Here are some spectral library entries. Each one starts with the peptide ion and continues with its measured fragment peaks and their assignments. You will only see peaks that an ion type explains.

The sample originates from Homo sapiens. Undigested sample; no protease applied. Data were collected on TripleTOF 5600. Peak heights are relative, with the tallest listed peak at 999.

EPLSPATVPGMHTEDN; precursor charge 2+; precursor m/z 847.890
- 110.072,73 [imm H]
- 209.090,101 [b2-H2O]
- 409.212,244 [b4-H2O]
- 524.226,65 [int PGMHT]
- 577.304,68 [b6-H2O]
- 615.237,156 [y5]
- 803.301,74 [y7]
- 882.337,195 [y8-H2O]
- 900.356,999 [y8]
- 999.417,156 [y9]
- 1154.482,61 [y11-NH3]
- 1171.500,82 [y11]
- 1250.558,82 [y12-H2O]
- 1268.563,481 [y12]
- 1355.575,78 [y13]
- 1468.653,66 [y14]
Estimated confidence: 0.99

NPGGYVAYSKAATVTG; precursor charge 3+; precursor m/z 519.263
- 136.078,268 [imm Y]
- 177.085,480 [y2]
- 212.104,292 [b2]
- 309.123,463 [b4-NH3]
- 472.187,263 [b5-NH3]
- 489.219,223 [b5]
- 571.252,278 [b6-NH3]
- 588.284,390 [b6]
- 659.323,342 [b7]
- 721.378,205 [y15²⁺]
- 805.349,151 [b8-NH3]
- 822.384,396 [b8]
- 909.426,178 [b9]
- 1179.581,104 [b12]
- 1361.700,999 [b14-H2O]
Estimated confidence: 0.99